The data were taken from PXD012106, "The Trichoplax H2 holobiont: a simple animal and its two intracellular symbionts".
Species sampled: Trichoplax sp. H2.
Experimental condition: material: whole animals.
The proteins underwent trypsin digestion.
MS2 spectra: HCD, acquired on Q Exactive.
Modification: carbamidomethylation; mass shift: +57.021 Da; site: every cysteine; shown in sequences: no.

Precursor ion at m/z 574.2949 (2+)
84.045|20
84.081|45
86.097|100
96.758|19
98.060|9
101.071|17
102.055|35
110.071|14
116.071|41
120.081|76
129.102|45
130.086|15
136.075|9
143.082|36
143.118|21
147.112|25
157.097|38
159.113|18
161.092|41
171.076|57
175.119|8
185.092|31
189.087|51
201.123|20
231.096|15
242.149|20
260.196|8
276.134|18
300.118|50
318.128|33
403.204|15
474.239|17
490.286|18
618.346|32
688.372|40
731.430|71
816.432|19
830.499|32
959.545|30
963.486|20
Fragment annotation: y1 = 175.119, y4 = 403.204, y5 = 474.239, y7 = 688.372, y8 = 816.432, b2 = 185.092, a2 = 157.097, imm. Q-NH3 = 84.045, imm. L/I = 86.097, imm. Q = 101.071, imm. F = 120.081
Best hit: SPFQLTAGGNR
Confidence in the match: 99%
Modifications: none
Molecular formula: C49H78N16O16
Calculated mass: 1146.5782 Da
Mass error: -2.5 ppm
Matched intensity: 31%
Bonds covered: 6 of 10
Measured neutral mass: 1146.575 Da